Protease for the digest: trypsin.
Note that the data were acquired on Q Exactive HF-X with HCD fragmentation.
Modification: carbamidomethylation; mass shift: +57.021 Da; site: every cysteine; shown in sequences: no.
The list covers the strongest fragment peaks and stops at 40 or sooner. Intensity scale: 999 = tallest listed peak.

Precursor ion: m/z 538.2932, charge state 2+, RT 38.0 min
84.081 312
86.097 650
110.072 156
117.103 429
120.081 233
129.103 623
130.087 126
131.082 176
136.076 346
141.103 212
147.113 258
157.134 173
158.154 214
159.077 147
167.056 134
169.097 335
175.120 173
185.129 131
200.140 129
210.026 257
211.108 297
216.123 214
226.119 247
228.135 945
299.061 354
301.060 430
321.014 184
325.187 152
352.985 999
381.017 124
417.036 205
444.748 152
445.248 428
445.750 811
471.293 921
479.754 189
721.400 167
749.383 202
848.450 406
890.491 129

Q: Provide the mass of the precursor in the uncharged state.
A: 1074.572 Da = 2 × (m/z − 1.00728).

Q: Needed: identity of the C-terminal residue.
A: Lysine (K)

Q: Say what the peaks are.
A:
y1 +K 147.113
y4 +PQV 471.293
y6 +YD 749.383
y7 +V 848.450
b2 +VQ 228.135
y1-H2O 129.103
y1-NH3 130.087
y8-H2O^2+ 479.754
b2-NH3 211.108
a2 200.140
internal PQV 325.187
imm. K-NH3 84.081
imm. Y 136.076

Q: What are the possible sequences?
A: VQVYDPQVK
Confidence: 99%
Runners-up: none found